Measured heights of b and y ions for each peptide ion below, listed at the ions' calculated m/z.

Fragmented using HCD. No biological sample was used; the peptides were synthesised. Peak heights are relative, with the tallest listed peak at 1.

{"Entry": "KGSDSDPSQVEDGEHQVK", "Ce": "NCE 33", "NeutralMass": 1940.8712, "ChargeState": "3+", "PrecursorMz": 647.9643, "msms": [[147.113, 0.19, "y1"], [186.124, 0.02, "b2"], [246.181, 0.09, "y2"], [256.153, 0.03, "y4^2+"], [344.151, 0.10, "b7^2+"], [349.185, 0.11, "y6^2+"], [374.240, 0.13, "y3"], [387.667, 0.10, "b8^2+"], [388.183, 0.07, "b4"], [406.698, 0.09, "y7^2+"], [451.696, 0.03, "b9^2+"], [471.220, 0.07, "y8^2+"], [475.215, 0.06, "b5"], [501.230, 0.02, "b10^2+"], [511.299, 0.19, "y4"], [520.754, 0.10, "y9^2+"], [590.242, 1.00, "b6"], [676.826, 0.14, "y12^2+"], [687.294, 0.05, "b7"], [697.363, 0.24, "y6"], [774.326, 0.33, "b8"], [784.827, 0.05, "b15^2+"], [812.390, 0.44, "y7"], [835.369, 0.02, "y15^2+"], [848.856, 0.12, "b16^2+"], [898.390, 0.07, "b17^2+"], [902.385, 0.70, "b9"], [907.395, 0.05, "y17^2+"], [941.432, 0.54, "y8"], [1001.453, 0.10, "b10"], [1040.501, 0.34, "y9"], [1130.496, 0.02, "b11"], [1168.559, 0.02, "y10"], [1245.523, 0.02, "b12"], [1255.591, 0.02, "y11"]]}

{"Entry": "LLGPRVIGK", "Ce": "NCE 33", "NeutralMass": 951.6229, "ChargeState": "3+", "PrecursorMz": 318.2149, "msms": [[147.113, 1.00, "y1"], [204.134, 0.92, "y2"], [227.175, 0.09, "b2"], [317.218, 0.17, "y3"], [335.224, 0.20, "y6^2+"], [363.735, 0.60, "y7^2+"], [416.287, 0.09, "y4"], [420.277, 0.12, "y8^2+"], [572.388, 0.08, "y5"], [636.419, 0.18, "b6"], [669.441, 0.28, "y6"], [726.462, 0.76, "y7"]]}

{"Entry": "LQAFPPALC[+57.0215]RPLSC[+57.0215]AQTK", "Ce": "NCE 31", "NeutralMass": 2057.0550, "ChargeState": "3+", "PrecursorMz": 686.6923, "msms": [[147.113, 0.05, "y1"], [242.150, 0.39, "b2"], [248.160, 0.05, "y2"], [313.187, 0.26, "b3"], [376.219, 0.02, "y3"], [447.256, 0.02, "y4"], [460.255, 0.01, "b4"], [694.319, 0.02, "y6"], [702.858, 0.02, "y12^2+"], [751.384, 0.19, "y13^2+"], [799.911, 1.00, "y14^2+"], [873.445, 0.14, "y15^2+"], [904.456, 0.03, "y8"], [908.964, 0.21, "y16^2+"], [1501.761, 0.04, "y13"]]}

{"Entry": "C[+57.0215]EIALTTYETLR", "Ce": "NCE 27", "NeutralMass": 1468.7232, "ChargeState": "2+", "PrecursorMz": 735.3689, "msms": [[175.119, 0.08, "y1"], [288.203, 0.02, "y2"], [290.081, 0.87, "b2"], [389.251, 0.04, "y3"], [403.165, 0.52, "b3"], [474.202, 0.36, "b4"], [518.293, 0.06, "y4"], [587.286, 0.08, "b5"], [590.832, 0.01, "y10^2+"], [681.357, 0.14, "y5"], [688.333, 0.02, "b6"], [782.404, 0.31, "y6"], [883.452, 0.92, "y7"], [996.536, 0.64, "y8"], [1067.573, 1.00, "y9"], [1180.657, 0.52, "y10"], [1309.700, 0.02, "y11"]]}